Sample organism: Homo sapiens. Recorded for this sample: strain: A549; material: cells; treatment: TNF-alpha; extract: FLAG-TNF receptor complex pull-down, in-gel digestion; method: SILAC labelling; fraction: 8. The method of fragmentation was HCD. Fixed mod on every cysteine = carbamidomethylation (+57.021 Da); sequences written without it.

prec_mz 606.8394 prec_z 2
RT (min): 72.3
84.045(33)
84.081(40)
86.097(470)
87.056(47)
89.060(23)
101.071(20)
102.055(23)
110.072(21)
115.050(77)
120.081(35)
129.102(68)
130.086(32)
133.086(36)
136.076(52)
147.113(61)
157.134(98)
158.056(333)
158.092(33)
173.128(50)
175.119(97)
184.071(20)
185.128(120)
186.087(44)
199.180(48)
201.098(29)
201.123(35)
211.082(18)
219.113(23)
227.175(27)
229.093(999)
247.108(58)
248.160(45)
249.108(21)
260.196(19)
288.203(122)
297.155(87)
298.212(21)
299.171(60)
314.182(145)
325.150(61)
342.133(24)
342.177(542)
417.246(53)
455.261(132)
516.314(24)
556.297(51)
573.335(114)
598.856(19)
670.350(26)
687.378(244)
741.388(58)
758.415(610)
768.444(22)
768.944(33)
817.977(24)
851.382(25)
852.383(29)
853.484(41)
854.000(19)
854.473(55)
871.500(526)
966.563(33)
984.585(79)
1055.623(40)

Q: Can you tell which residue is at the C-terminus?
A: Arginine (R).

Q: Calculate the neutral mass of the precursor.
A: With 1.00728 as the proton mass, (m/z − 1.00728) × 2 = 1211.664 Da.

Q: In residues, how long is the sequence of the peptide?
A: A total of 11 residues.

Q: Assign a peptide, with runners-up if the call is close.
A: (+43.01)-NALLANGVELR (prob. 0.99)

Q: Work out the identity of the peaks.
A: 84.045 E-H2O immonium; 86.097 L/I immonium; 87.056 N immonium; 102.055 E immonium; 157.134 AL-CO internal; 158.056 b1; 158.092 y1-NH3; 175.119 y1; 185.128 AL internal; 186.087 AN internal; 199.180 LL-CO internal; 201.098 a2; 211.082 b2-H2O; 227.175 LL internal; 229.093 b2; 288.203 y2; 298.212 ALL internal; 299.171 LAN internal; 314.182 a3; 325.150 b3-NH3; 342.177 b3; 417.246 y3; 455.261 b4; 516.314 y4; 573.335 y5; 670.350 y6-NH3; 687.378 y6; 741.388 y7-NH3; 758.415 y7; 853.484 y8-H2O; 854.473 y8-NH3; 871.500 y8; 984.585 y9; 1055.623 y10

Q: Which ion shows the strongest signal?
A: Identity of m/z 229.093: b2 - the first 2 residues (NA), charge 1+.

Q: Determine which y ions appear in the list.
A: y1, y2, y3, y4, y5, y6, y7, y8, y9 and y10.

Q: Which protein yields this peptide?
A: Tumor necrosis factor (TNF, P01375), residues 110 to 120.

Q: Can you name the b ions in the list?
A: b1, b2, b3 and b4.